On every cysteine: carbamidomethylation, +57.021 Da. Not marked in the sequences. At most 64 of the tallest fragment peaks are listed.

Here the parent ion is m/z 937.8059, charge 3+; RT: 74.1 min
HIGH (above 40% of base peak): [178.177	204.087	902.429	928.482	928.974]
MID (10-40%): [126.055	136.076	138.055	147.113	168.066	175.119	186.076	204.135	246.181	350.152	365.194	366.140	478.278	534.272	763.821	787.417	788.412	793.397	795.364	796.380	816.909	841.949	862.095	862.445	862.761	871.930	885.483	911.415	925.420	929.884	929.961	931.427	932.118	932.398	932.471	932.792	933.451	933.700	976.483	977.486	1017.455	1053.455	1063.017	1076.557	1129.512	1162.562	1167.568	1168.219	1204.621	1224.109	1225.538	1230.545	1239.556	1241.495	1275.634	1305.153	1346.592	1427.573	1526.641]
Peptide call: GAVHIDYNCVPSVIYTHPEVAWVGK
Posterior probability: 0.75
Lower-ranked matches: something unlisted, probability 0.25
Peak identities: 136.076 -> immonium Y, 147.113 -> y1+, 204.135 -> y2+, 365.194 -> b4+, 478.278 -> b5+, 841.949 -> y15++, 862.095 -> y22+++, 885.483 -> y8+, 1129.512 -> b10+, 1167.568 -> y20++, 1224.109 -> y21++

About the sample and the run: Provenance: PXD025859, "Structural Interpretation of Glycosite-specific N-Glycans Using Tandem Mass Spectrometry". The peptides result from digestion with trypsin. These are HCD spectra acquired on Orbitrap Fusion Lumos.